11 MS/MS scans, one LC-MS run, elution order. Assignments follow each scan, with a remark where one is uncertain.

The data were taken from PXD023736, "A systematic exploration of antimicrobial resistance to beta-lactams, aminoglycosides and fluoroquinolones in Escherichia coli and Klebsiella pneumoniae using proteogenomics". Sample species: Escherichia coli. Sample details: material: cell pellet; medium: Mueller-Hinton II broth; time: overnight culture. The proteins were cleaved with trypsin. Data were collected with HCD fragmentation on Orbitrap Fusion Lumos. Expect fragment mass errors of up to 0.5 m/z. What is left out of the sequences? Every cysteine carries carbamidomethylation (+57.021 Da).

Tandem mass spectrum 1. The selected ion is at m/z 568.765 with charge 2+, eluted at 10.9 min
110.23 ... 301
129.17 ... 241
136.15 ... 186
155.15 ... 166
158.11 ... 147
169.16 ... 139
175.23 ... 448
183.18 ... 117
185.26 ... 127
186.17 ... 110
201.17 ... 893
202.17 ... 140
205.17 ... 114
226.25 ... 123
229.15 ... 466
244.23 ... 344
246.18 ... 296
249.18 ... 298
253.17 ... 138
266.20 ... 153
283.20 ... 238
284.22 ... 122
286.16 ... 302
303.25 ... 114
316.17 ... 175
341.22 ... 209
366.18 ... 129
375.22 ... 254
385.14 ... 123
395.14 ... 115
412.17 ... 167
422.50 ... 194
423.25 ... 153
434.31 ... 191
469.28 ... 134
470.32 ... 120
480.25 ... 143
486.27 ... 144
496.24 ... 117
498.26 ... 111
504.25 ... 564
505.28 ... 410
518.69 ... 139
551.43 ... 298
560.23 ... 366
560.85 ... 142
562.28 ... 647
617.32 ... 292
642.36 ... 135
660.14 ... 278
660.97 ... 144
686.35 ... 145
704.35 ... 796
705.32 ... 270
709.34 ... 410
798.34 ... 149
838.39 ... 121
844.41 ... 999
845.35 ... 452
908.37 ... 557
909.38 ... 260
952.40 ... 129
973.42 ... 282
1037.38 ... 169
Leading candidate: VEGM[Oxidation]SLEEAR
Reliability: almost certain
Other contenders: nothing close
Explained peaks:
175.23: y1
246.18: y2
375.22: y3
504.25: y4
617.32: y5
704.35: y6
908.37: y8
1037.38: y9
229.15: b2
286.16: b3
158.11: y1-NH3
486.27: y4-H2O
686.35: y6-H2O
201.17: a2
560.23: parent-H2O 2+
705.32: y6 iso1
909.38: y8 iso1

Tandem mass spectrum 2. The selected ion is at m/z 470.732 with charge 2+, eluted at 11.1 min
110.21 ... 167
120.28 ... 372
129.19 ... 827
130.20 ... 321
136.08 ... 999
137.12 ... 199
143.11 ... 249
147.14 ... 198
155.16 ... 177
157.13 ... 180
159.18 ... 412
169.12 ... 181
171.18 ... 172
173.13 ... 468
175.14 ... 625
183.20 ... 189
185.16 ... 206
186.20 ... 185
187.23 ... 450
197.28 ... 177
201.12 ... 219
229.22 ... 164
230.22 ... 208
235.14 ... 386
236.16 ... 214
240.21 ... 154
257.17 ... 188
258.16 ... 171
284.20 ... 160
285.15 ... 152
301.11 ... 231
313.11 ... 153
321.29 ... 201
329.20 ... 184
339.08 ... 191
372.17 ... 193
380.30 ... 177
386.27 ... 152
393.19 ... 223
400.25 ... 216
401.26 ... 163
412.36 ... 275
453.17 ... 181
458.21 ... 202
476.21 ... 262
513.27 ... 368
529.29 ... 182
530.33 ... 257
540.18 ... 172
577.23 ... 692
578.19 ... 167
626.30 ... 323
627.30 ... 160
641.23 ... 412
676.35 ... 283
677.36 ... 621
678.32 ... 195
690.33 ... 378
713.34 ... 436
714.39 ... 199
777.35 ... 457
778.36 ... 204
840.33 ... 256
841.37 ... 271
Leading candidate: VSLTM[Oxidation]AM[Oxidation]R
Reliability: almost certain
Other contenders: nothing close
Explained peaks:
175.14: y1
393.19: y3
540.18: y4
641.23: y5
321.29: y5 2+
841.37: y7
187.23: b2
157.13: y1-H2O
169.12: b2-H2O
530.33: b5-H2O
159.18: a2

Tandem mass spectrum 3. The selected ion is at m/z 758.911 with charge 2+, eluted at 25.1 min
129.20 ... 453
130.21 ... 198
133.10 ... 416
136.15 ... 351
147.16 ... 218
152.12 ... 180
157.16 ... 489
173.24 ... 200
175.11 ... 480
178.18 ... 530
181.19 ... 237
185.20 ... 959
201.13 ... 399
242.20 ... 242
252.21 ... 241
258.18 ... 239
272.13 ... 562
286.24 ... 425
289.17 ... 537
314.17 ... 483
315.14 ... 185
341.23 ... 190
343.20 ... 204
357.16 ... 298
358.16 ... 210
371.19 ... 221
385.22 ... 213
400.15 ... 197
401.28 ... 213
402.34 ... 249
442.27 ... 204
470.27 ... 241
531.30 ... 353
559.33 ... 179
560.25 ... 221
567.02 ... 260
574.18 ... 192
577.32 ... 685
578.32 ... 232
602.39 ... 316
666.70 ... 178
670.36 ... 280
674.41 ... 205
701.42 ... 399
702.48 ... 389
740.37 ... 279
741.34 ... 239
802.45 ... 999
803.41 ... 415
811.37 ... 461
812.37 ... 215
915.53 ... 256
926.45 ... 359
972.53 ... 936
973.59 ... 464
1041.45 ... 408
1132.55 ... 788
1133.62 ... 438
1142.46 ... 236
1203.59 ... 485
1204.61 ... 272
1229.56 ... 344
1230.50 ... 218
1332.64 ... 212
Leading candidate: IAEACGITGIRVEK
Reliability: almost certain
Other contenders: nothing close
Explained peaks:
147.16: y1
531.30: y4
701.42: y6
802.45: y7
915.53: y8
972.53: y9
1132.55: y10
567.02: y10 2+
1203.59: y11
1332.64: y12
185.20: b2
314.17: b3
385.22: b4
1142.46: b11
258.18: y2-H2O
157.16: a2
286.24: a3
574.18: a6
357.16: a4 or y3-H2O
602.39: y11 2+ or b6
803.41: y7 iso1
973.59: y9 iso1
1133.62: y10 iso1
1204.61: y11 iso1

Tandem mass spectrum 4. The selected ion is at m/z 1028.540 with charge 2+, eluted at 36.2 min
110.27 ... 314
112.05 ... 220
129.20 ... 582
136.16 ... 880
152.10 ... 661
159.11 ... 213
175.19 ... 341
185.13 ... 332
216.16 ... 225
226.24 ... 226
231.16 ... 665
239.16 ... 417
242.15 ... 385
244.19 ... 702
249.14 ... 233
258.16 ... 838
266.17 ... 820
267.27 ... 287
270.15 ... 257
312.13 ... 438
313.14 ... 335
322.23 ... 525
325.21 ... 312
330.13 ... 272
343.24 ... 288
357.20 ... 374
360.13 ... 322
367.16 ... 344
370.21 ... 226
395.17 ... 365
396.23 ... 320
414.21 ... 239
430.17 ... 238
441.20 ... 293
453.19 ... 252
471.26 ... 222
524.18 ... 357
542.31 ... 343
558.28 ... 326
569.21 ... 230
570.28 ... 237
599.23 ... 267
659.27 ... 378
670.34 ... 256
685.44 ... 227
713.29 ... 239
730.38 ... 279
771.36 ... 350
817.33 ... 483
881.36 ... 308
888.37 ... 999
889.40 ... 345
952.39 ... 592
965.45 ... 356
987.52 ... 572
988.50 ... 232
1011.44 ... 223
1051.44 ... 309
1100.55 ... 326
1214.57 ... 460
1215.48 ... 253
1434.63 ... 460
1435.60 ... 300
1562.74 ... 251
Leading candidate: KHTSDTPFDVSKLNELPK
Reliability: highly likely
Other contenders: nothing close
Explained peaks:
244.19: y2
357.20: y3
713.29: y6
266.17: b2
367.16: b3
569.21: b5
670.34: b6
129.20: y1-H2O
226.24: y2-H2O
249.14: b2-NH3
1011.44: b9-H2O
110.27: H immonium

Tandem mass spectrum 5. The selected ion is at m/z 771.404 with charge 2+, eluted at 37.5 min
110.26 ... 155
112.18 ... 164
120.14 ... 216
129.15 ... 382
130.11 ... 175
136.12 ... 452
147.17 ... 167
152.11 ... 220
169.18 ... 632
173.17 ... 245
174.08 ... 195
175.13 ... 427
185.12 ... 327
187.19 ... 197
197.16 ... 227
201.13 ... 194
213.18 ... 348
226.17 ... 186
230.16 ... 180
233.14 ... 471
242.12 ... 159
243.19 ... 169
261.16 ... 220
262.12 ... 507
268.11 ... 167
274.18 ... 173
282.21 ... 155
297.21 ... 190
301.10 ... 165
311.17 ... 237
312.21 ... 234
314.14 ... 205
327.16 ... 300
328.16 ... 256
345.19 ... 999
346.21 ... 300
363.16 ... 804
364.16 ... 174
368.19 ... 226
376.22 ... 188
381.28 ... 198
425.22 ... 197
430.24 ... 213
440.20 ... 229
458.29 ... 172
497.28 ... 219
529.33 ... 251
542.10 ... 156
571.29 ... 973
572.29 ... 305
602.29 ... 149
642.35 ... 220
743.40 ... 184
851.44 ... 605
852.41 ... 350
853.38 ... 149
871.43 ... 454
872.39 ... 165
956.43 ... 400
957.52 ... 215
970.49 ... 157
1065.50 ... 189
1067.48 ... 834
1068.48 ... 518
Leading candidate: M[Oxidation]IDTTLPLTDIHR
Reliability: highly likely
Other contenders: nothing close
Explained peaks:
175.13: y1
425.22: y3
851.44: y7
1065.50: y9
261.16: b2
376.22: b3
243.19: b2-H2O
120.14: a1
233.14: a2
110.26: H immonium
852.41: y7 iso1

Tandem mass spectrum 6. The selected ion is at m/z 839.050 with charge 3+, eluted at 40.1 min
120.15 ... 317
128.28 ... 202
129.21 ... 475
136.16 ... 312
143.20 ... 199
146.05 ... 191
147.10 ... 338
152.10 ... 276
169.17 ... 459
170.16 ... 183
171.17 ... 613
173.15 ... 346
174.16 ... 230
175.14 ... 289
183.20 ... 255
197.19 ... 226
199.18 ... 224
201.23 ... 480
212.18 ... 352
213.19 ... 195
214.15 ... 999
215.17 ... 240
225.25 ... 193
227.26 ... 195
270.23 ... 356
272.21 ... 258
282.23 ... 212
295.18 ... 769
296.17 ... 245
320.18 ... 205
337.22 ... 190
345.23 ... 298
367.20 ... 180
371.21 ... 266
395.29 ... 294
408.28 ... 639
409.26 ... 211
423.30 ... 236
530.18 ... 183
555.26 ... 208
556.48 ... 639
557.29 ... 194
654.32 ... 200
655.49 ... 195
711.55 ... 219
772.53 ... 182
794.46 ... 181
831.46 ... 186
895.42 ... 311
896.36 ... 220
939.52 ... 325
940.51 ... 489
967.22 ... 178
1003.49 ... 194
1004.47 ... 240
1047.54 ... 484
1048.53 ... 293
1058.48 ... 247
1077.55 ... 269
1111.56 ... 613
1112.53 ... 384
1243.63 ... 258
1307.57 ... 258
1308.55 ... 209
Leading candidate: unassigned

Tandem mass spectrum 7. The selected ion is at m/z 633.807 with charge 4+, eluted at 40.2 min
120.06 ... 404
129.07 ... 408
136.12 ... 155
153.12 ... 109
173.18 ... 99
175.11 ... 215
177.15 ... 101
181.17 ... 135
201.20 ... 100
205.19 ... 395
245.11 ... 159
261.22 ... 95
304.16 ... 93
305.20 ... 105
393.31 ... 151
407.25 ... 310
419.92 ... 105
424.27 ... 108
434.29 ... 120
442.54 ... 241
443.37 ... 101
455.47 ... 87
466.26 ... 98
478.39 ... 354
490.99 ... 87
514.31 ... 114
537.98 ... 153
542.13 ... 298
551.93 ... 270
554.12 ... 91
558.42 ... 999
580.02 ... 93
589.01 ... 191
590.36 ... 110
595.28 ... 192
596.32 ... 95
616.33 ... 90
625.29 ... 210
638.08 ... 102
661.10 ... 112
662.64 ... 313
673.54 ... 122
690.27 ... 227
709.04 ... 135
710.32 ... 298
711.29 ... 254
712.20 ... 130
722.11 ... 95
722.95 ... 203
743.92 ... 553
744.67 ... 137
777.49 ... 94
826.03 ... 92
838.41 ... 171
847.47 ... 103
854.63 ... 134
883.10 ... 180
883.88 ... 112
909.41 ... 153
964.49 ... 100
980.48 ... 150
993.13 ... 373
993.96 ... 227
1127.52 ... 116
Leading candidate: FGVPM[Oxidation]GYGGPHAAFFAAKDEYKR
Reliability: almost certain
Other contenders: nothing close
Explained peaks:
175.11: y1
466.26: y3
595.28: y4
710.32: y5
838.41: y6
419.92: y6 2+
909.41: y7
455.47: y7 2+
980.48: y8
490.99: y8 2+
1127.52: y9
673.54: y11 2+
709.04: y12 2+
777.49: y13 2+
826.03: y14 2+
854.63: y15 2+
883.10: y16 2+
964.49: y17 2+
993.13: y18 2+
662.64: y18 3+
205.19: b2
304.16: b3
558.42: b11 2+
177.15: a2
743.92: y20 3+ or b21 3+
120.06: F immonium
136.12: Y immonium
596.32: y4 iso1

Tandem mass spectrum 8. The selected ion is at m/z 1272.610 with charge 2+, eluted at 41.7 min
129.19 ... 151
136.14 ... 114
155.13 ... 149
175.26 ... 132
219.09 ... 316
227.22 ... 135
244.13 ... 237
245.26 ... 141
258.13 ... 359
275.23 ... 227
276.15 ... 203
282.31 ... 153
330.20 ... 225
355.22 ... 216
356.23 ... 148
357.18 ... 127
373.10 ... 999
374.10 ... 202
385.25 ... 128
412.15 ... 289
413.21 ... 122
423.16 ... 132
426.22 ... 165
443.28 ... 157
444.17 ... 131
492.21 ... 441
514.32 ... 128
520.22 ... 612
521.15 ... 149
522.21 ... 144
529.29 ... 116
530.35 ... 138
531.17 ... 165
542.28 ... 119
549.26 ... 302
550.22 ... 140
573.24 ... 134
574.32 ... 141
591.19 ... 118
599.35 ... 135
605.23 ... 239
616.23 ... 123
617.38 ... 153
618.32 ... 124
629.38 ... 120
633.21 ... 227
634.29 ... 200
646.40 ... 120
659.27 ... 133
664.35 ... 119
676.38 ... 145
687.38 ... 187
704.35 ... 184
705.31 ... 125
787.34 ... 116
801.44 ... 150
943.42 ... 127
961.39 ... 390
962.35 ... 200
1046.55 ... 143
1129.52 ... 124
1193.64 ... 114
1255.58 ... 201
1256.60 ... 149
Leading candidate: M[Oxidation]VPCDFIAPAITHNPLSDHHQK
Reliability: about even
Other contenders: nothing close
Explained peaks:
275.23: y2
412.15: y3
549.26: y4
664.35: y5
961.39: y8
258.13: y2-NH3
531.17: y4-H2O
943.42: y8-H2O
219.09: a2
591.19: a5
550.22: y4 iso1
962.35: y8 iso1

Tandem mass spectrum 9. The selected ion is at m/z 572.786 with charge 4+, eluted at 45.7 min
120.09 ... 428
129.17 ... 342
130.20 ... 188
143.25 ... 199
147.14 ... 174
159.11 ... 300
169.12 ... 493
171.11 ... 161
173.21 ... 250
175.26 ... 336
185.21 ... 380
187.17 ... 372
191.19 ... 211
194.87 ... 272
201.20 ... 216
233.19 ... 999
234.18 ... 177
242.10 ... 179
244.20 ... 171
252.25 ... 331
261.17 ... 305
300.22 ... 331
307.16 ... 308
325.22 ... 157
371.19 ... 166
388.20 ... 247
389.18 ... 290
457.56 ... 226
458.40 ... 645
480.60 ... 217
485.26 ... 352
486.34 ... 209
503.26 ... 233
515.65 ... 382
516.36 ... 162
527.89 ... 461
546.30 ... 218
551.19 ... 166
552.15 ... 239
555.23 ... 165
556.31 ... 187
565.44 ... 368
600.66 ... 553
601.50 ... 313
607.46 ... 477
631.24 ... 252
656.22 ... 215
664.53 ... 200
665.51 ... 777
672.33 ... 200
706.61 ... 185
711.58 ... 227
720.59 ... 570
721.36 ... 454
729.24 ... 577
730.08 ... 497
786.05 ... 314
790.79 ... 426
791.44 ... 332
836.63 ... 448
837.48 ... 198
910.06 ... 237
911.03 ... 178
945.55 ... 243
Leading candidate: DALVAFLEQHKEKLDEDCK
Reliability: almost certain
Other contenders: nothing close
Explained peaks:
147.14: y1
307.16: y2
551.19: y4
389.18: y9 3+
836.63: y13 2+
910.06: y14 2+
945.55: y15 2+
187.17: b2
300.22: b3
129.17: y1-H2O
159.11: a2
120.09: F immonium

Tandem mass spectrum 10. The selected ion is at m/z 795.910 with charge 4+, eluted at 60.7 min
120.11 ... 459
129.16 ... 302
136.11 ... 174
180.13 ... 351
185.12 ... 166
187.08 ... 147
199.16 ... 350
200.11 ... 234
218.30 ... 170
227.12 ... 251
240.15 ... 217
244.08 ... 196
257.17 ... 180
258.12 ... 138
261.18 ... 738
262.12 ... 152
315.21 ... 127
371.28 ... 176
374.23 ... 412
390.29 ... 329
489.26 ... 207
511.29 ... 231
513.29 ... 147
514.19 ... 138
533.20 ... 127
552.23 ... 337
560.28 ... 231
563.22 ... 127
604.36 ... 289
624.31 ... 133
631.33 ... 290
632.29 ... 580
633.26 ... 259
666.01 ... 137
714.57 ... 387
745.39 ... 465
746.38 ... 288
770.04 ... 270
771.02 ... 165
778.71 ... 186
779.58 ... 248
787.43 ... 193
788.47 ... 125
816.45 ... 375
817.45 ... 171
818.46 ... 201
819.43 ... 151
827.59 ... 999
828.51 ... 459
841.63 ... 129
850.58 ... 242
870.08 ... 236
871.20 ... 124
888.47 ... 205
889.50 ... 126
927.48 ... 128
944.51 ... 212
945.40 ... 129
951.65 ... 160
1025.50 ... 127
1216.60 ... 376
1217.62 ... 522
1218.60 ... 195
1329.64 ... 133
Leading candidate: LLGTQYISKQEYDQALADAQQANAAVTAAK
Reliability: highly likely
Other contenders: nothing close
Explained peaks:
390.29: y4
489.26: y5
560.28: y6
631.33: y7
745.39: y8
816.45: y9
944.51: y10
1329.64: y14
1025.50: y20 2+
227.12: b2
513.29: b5
129.16: y1-H2O
927.48: y10-NH3
199.16: a2
870.08: b15 2+ or y18-H2O 2+
136.11: Y immonium
746.38: y8 iso1
817.45: y9 iso1
945.40: y10 iso1

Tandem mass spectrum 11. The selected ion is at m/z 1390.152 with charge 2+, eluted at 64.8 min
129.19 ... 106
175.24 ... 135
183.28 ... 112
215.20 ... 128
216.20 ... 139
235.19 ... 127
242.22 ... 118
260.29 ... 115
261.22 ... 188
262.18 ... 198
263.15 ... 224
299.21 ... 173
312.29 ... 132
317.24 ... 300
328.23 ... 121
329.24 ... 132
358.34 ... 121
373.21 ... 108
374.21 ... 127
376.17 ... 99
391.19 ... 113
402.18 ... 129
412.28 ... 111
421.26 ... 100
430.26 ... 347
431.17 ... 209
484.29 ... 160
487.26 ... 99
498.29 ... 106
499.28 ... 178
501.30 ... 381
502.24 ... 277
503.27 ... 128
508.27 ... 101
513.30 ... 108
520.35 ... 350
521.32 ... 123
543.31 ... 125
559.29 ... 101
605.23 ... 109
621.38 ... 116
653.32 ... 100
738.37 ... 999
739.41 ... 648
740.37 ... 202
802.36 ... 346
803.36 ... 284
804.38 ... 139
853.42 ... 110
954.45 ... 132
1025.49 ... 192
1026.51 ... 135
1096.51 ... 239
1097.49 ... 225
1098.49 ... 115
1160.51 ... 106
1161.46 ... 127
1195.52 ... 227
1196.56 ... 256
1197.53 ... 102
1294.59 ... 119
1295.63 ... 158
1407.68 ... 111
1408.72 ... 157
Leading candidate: TSQLITPLFEYSGACSGCGETPYIK
Reliability: highly likely
Other contenders: nothing close
Explained peaks:
260.29: y2
520.35: y4
621.38: y5
317.24: b3
430.26: b4
543.31: b5
129.19: y1-H2O
242.22: y2-H2O
299.21: b3-H2O
412.28: b4-H2O
402.18: a4
521.32: y4 iso1